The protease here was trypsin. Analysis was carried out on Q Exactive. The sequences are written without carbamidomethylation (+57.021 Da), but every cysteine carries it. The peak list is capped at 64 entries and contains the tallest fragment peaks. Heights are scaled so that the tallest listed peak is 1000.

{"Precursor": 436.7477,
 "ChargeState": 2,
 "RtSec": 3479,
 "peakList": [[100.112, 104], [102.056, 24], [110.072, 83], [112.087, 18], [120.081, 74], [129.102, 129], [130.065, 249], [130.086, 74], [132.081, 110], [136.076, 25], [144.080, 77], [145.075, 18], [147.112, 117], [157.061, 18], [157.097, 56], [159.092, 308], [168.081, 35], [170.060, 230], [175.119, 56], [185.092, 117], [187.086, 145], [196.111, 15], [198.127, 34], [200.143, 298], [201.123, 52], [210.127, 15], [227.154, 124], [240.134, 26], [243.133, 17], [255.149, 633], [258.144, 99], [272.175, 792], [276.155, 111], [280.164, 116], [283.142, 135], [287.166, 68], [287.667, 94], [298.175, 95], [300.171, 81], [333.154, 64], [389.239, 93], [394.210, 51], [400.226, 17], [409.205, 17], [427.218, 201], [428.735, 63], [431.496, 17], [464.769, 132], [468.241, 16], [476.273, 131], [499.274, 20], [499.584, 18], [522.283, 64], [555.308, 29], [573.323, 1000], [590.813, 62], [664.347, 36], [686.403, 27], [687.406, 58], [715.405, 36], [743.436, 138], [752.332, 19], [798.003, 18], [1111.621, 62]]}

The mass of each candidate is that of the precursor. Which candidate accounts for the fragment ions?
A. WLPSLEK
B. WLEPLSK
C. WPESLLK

Answer: A (WLPSLEK).

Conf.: 0.99
Annotation:
147.112,y1
276.155,y2
389.239,y3
476.273,y4
573.323,y5
287.166,y5^2
686.403,y6
300.171,b2
129.102,y1-H2O
130.086,y1-NH3
258.144,y2-H2O
555.308,y5-H2O
272.175,a2
157.097,int. PS-CO
185.092,int. PS
201.123,int. SL
243.133,int. LE
280.164,int. LPS-H2O
298.175,int. LPS
427.218,int. PSLE
102.056,E immonium
159.092,W immonium